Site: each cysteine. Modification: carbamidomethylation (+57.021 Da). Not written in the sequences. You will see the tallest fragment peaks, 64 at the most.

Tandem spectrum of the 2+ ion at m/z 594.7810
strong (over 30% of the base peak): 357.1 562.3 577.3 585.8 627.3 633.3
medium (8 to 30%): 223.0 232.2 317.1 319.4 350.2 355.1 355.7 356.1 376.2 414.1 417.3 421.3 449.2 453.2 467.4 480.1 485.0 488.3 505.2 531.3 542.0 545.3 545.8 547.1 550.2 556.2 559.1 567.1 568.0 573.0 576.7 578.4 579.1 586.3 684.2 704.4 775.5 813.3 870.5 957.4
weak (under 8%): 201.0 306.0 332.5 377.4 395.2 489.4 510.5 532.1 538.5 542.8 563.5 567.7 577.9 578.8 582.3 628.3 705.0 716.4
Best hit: AAAEAAAAGEGSGR
Confidence in the match: 0.99
Not ruled out: n/a
Theoretical neutral mass: 1187.5531 Da
Precursor error: -4.7 ppm
Bond coverage: 8 of 13
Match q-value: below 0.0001
Organism: Prymnesium parvum
Peak annotations: {"232.2": "y2", "319.4": "y3", "376.2": "y4", "505.2": "y5", "562.3": "y6", "633.3": "y7", "317.1": "y7++", "704.4": "y8", "775.5": "y9", "414.1": "b5", "556.2": "b7", "627.3": "b8", "684.2": "b9", "813.3": "b10", "870.5": "b11", "957.4": "b12", "545.3": "y6-NH3", "467.4": "b6-H2O", "538.5": "b7-H2O", "488.3": "y11++ or y5-NH3", "585.8": "p-H2O++", "377.4": "y4 13C", "563.5": "y6 13C", "628.3": "b8 13C"}

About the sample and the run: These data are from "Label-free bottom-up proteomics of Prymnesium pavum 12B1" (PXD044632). Species of origin: Prymnesium parvum. Experimental condition: strain: 12B1; material: lyophilized cell pellet; extract: tryptic peptides (urea/SDS lysate). enzyme=trypsin. Fragmentation was carried out by CID, with Orbitrap Fusion as the instrument. Fragment tolerance: 0.5 m/z.